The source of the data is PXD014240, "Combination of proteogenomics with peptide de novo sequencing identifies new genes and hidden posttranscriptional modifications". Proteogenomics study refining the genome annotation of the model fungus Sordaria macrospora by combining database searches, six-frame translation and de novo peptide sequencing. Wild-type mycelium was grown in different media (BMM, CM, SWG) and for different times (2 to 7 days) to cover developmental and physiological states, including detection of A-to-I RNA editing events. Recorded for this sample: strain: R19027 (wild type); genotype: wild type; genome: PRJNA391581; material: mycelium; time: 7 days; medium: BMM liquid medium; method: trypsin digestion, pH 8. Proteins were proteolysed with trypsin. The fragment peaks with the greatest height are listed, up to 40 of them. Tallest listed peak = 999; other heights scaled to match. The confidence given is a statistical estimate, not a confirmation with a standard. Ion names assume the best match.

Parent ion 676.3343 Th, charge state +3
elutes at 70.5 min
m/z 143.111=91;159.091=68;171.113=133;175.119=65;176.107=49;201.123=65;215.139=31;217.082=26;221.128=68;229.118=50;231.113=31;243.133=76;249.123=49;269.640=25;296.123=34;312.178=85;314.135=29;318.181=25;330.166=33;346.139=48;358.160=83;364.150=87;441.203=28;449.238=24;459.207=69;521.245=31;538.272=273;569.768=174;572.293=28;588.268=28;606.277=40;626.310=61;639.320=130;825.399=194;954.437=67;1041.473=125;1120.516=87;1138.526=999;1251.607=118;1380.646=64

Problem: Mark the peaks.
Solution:
m/z 175.119: y1
m/z 312.178: y2
m/z 538.272: y4
m/z 269.640: y4++
m/z 639.320: y5
m/z 825.399: y6
m/z 954.437: y7
m/z 1041.473: y8
m/z 521.245: y8++
m/z 1138.526: y9
m/z 569.768: y9++
m/z 1251.607: y10
m/z 626.310: y10++
m/z 1380.646: y11
m/z 171.113: b2
m/z 318.181: b3
m/z 1120.516: y9-H2O
m/z 201.123: int DI-CO
m/z 215.139: int IE-CO
m/z 217.082: int TD
m/z 221.128: int FT-CO
m/z 229.118: int DI
m/z 231.113: int FT-H2O
m/z 243.133: int IE
m/z 249.123: int FT
m/z 296.123: int PSE-H2O
m/z 314.135: int PSE
m/z 330.166: int TDI
m/z 346.139: int FTD-H2O
m/z 358.160: int DIE
m/z 364.150: int FTD
m/z 459.207: int TDIE
m/z 159.091: W immonium

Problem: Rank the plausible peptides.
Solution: {"AVFTDIELPSEWTPEHR": 0.99}

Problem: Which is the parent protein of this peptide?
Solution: FAD dependent oxidoreductase domain-containing protein (SMACR_06593, A0A8S8ZTL9), residues 314 to 330.